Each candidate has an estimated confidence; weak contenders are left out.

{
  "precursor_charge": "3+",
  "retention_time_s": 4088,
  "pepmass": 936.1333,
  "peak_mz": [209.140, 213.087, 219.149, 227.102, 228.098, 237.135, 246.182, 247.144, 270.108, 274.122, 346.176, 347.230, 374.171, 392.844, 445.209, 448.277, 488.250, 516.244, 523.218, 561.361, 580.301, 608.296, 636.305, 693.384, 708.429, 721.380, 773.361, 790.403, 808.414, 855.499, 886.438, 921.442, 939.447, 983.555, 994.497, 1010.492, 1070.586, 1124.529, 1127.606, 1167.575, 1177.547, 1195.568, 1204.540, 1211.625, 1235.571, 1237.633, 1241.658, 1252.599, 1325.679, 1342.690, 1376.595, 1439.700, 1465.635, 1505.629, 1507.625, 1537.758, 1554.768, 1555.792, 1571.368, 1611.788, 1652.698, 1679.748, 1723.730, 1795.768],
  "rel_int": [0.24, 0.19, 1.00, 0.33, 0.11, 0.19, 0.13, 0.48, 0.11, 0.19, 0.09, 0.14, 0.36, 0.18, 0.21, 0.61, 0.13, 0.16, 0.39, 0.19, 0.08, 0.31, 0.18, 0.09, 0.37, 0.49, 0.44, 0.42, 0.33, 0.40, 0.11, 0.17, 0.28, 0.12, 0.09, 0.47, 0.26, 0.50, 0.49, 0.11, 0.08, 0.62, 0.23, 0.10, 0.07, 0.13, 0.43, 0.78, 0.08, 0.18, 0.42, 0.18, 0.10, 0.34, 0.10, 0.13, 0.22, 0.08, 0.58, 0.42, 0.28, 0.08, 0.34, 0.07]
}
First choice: HVGAGWLSMANAGPDTNGSQFFITTVK (prob. 0.90)
Molecular formula: C125H188N34O38S
Monoisotopic mass: 2805.3544 Da
Precursor mass error: +8.4 ppm
Intensity explained: 58%
Bond coverage: 20 of 26
Neutral mass: 2805.378 Da
Residues the ladder does not order: H1-V2, G3-W6, P14-D15, V26-K27
Peak labels:
a2 209.140
int PD 213.087
b2 237.135
y2 246.182
int GPD 270.108
y3 347.230
y4 448.277
y5 561.361
a6 580.301
b6 608.296
a7 693.384
y6 708.429
b7 721.380
b8-H2O 790.403
b8 808.414
y7 855.499
b9-H2O 921.442
b9 939.447
y8 983.555
b10 1010.492
y9 1070.586
b11 1124.529
y10 1127.606
a12 1167.575
b12-H2O 1177.547
b12 1195.568
b13-NH3 1235.571
y11 1241.658
b13 1252.599
y12-NH3 1325.679
y12 1342.690
y13-H2O 1439.700
y14-NH3 1537.758
y14 1554.768
y15 1611.788
b17 1679.748
Likely interfering peptide: FVASSFPEFAAFEGDC[Carbamidomethyl]SALHIC[Carbamidomethyl]SEK [z=3] - b2 247.144, y4 523.218, y5 636.305, y6 773.361, y10 1204.540, y12 1376.595, y13 1505.629, y14 1652.698

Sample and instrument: The origin of the sample is Schistosoma mansoni. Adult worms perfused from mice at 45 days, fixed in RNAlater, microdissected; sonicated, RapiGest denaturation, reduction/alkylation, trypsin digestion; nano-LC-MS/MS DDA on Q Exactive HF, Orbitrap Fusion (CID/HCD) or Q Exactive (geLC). Experimental condition: material: esophageal fragment; time: adult, 45 days after mouse infection. The proteins had been digested by trypsin.